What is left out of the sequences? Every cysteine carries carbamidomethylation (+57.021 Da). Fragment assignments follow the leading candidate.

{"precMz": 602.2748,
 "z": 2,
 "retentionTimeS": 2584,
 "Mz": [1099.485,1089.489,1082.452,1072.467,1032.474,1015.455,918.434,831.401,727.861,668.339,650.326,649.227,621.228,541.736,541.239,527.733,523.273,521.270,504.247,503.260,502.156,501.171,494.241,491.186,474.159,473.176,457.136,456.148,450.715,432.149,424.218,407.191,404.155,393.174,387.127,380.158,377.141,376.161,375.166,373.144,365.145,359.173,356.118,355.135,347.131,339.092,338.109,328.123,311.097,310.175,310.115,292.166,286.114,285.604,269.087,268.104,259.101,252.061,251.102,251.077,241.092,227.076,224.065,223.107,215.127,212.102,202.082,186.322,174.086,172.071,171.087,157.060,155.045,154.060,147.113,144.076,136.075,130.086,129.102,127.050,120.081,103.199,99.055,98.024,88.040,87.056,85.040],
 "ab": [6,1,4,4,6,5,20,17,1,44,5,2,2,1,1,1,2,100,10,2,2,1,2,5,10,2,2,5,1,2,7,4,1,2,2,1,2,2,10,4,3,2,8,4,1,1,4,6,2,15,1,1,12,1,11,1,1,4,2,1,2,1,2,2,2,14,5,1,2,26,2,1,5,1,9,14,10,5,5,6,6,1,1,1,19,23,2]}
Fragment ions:
a1: 87.056
imm. F: 120.081
y1-H2O: 129.102
y1-NH3: 130.086
imm. Y: 136.075
a2: 144.076
y1: 147.113
b2-H2O: 154.060
b2-NH3: 155.045
b2: 172.071
int NS-CO: 174.086
int NS: 202.082
int PN: 212.102
int SY-CO: 223.107
int GNS-H2O: 241.092
int SY: 251.102
int GNS: 259.101
b3-H2O: 268.104
b3-NH3: 269.087
b3: 286.114
y2-H2O: 292.166
y2: 310.175
int NSY-H2O: 347.131
b4-H2O: 355.135
b4-NH3: 356.118
int FPN: 359.173
int NSY: 365.145
b4: 373.144
int PNY: 375.166
y3-NH3: 407.191
y3: 424.218
y7-H2O^2+: 450.715
y4-H2O: 503.260
y4-NH3: 504.247
y4: 521.270
y5: 668.339
y6: 831.401
y7: 918.434
y8-NH3: 1015.455
y8: 1032.474
y9-NH3: 1072.467
y9: 1089.489
Proposed peptide: NGNSYFPNYK, 0.99
Calculated monoisotopic mass: 1202.5356 Da
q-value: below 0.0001
Protein's organism: Nasonia vitripennis
Residues whose order the peaks leave open: none

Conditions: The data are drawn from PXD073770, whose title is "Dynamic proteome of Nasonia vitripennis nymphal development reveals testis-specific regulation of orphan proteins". The sample was prepared from Nasonia vitripennis. Protease used: trypsin. Source instrument: Q Exactive HF.